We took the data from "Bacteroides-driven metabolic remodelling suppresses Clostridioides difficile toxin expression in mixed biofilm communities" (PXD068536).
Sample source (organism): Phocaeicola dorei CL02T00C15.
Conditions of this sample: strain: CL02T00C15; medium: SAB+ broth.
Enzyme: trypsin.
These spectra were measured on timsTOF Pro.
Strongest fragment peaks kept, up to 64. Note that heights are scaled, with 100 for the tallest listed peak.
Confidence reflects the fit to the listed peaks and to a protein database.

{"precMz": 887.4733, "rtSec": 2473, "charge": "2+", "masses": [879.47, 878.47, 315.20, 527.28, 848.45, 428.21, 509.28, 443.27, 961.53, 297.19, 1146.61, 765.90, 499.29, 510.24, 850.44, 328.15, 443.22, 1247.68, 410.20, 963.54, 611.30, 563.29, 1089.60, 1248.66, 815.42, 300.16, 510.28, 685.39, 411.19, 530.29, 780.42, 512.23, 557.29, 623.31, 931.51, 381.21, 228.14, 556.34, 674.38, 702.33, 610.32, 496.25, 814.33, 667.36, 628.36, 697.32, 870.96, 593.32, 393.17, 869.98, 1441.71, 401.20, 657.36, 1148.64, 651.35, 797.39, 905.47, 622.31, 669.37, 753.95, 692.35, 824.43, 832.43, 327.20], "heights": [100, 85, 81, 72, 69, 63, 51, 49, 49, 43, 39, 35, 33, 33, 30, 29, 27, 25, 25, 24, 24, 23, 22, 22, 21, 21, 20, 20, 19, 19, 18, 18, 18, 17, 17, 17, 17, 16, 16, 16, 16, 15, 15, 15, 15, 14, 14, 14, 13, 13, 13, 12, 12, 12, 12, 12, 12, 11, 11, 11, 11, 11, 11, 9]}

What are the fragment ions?
y3 +PAK at 315.20 | y4 +Q at 443.27 | y5 +I at 556.34 | y6 +E at 685.39 | y7 +Y at 848.45 | y8 +L at 961.53 | y10 +GA at 1089.60 | y11 +G at 1146.61 | y12 +T at 1247.68 | b4 at 428.21 | b5 +V at 527.28 | b4-H2O at 410.20 | b4-NH3 at 411.19 | b5-H2O at 509.28 | b6-H2O at 610.32 | b6-NH3 at 611.30 | b14-H2O at 1441.71 | a5 at 499.29 | parent-H2O²⁺ at 878.47 | internal VAE at 300.16

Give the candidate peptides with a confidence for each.
QVAEVTGGALYEIQPAK
Probability correct: 0.99
Other contenders: -

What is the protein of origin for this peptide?
Flavodoxin (E1J06_09765, A0AAX2R3F1), residues 44 to 60 (not unique: other genes encoding it, 5).